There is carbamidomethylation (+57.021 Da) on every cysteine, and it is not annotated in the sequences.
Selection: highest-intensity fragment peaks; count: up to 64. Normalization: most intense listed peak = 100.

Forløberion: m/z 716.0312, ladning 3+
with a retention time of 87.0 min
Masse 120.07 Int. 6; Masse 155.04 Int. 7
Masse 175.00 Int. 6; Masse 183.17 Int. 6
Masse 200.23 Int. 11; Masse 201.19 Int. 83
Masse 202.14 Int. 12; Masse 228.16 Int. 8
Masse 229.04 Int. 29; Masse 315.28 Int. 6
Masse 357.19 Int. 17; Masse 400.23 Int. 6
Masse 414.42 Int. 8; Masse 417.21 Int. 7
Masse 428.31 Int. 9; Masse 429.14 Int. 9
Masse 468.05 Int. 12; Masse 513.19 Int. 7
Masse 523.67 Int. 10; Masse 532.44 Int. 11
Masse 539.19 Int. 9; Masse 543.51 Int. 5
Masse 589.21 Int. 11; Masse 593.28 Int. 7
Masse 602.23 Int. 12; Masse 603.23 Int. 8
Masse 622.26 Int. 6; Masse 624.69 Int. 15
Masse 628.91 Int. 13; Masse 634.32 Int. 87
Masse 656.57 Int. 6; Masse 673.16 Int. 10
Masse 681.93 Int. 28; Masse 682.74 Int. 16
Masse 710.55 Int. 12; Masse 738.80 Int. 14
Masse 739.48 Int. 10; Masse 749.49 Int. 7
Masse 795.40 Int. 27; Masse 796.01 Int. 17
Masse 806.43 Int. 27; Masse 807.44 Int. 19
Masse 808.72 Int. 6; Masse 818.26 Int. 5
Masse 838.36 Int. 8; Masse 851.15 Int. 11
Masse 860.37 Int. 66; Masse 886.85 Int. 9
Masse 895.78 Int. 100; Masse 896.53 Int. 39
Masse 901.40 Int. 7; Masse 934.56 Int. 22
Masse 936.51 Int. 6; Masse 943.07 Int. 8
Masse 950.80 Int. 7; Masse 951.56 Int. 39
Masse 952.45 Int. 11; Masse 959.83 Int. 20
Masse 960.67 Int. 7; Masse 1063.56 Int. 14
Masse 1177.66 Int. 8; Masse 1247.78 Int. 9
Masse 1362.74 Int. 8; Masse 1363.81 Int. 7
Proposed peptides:
#1 DLQAENLDALEKGFANLER: 0.99
Elemental formula: C92H148N26O33
Calculated mass: 2145.0702 Da
Error: +0.7 ppm
Explained intensity: 56%
Backbone bonds with an ion: 15 of 18
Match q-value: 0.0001
Observed mass: 2145.072 Da
Peaks accounted for: {"imm. F": 120.07, "y(1)": 175.00, "a(2)": 201.19, "b(2)": 229.04, "b(3)": 357.19, "y(3)": 417.21, "b(4)": 428.31, "y(8)^2": 468.05, "y(4)-H2O": 513.19, "y(9)^2": 532.44, "b(5)-H2O": 539.19, "y(10)^2": 589.21, "y(5)": 602.23, "y(11)^2": 624.69, "y(12)^2": 681.93, "y(13)^2": 738.80, "y(6)": 749.49, "y(14)^2": 795.40, "y(7)": 806.43, "y(15)-H2O^2": 851.15, "y(15)^2": 860.37, "y(16)^2": 895.78, "y(8)": 934.56, "y(17)^2": 959.83, "y(9)": 1063.56, "y(11)": 1247.78, "y(12)": 1362.74, "y(12) M+1": 1363.81}

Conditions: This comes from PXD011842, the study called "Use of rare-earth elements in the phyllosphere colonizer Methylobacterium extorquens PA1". The sample was prepared from Methylorubrum extorquens PA1. Sample conditions: strain: PA1; material: bacterial cells. Digested with trypsin. Data were collected with HCD fragmentation on Orbitrap Fusion. Fragment tolerance: 0.5 m/z.